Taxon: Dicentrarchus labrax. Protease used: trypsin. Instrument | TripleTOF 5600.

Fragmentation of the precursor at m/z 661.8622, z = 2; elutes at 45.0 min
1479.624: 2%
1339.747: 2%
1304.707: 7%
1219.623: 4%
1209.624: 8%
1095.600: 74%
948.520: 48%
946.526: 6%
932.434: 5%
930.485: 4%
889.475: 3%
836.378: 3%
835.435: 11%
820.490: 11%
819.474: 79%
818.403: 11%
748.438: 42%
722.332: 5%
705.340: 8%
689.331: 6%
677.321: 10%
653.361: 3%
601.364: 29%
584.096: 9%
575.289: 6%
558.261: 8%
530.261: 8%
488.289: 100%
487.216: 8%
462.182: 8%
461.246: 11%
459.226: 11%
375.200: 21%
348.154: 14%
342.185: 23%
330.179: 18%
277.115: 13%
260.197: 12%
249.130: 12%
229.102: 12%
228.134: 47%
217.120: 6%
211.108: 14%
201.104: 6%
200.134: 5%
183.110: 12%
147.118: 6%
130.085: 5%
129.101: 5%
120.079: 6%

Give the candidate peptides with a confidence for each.
LNFEAFLPMLK
Confidence: 99%
Other possibilities: nothing close

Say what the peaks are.
immonium F = 120.08 | y1-H2O = 129.10 | y1-NH3 = 130.09 | int. PM-CO = 201.10 | b2-NH3 = 211.11 | b2 = 228.13 | int. PM = 229.10 | y2 = 260.20 | int. LPM = 342.19 | int. FEA = 348.15 | b3 = 375.20 | b4-NH3 = 487.22 | y4 = 488.29 | b5-NH3 = 558.26 | b5 = 575.29 | y5 = 601.36 | precursor-NH3^2 = 653.36 | y6 = 748.44 | b7-NH3 = 818.40 | y7 = 819.47 | b7 = 835.44 | y8 = 948.52 | y9 = 1095.60 | y10 = 1209.62

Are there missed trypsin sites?
It has none.

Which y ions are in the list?
y2, y4, y5, y6, y7, y8, y9 and y10.